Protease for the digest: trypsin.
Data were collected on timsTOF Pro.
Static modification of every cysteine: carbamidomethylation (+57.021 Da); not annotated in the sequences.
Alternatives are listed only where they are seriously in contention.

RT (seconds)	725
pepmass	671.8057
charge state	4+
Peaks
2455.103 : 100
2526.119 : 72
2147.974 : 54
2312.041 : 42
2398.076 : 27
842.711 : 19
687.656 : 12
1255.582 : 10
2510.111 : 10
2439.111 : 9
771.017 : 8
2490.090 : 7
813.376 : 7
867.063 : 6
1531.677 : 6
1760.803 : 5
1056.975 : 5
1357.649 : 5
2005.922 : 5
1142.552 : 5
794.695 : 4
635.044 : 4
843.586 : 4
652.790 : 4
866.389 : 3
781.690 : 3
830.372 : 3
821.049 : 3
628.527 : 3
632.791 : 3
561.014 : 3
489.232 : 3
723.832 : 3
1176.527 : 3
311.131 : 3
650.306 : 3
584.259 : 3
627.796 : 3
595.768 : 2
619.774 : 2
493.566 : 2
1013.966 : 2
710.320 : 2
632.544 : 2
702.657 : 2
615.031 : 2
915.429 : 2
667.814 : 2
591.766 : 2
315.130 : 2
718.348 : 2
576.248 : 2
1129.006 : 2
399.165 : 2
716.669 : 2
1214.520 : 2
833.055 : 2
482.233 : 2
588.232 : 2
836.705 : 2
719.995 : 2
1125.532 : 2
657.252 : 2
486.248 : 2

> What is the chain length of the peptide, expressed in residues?
Residue count: 28.

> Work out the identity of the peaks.
y(14)+++ 482.233
y(21)+++ 687.656
y(22)+++ 716.669
y(23)+++ 771.017
y(17)++ 830.372
y(26)+++ 842.711
y(27)+++ 866.389
y(11)-NH3 1125.532
y(11) 1142.552
b(25)++ 1176.527
b(27)++ 1255.582
y(13) 1357.649
y(15) 1531.677
y(18) 1760.803
y(22) 2147.974
y(24) 2398.076
y(25) 2455.103
b(27) 2510.111
y(26) 2526.119

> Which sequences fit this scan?
SAAGSYSGSRTGASSNTSSSSRAYAASR
Match confidence: 98%

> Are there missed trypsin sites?
The number of missed sites is 2: after R10 and R22.

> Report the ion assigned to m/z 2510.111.
mz=2510.111; ion=b(27); description=the first 27 residues (SAAGSYSGSRTGASSNTSSSSRAYAAS), charge 1+

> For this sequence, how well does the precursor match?
Computed m/z 671.8118, giving -9.1 ppm error.

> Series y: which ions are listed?
y11, y13, y14, y15, y17, y18, y21, y22, y23, y24, y25, y26 and y27.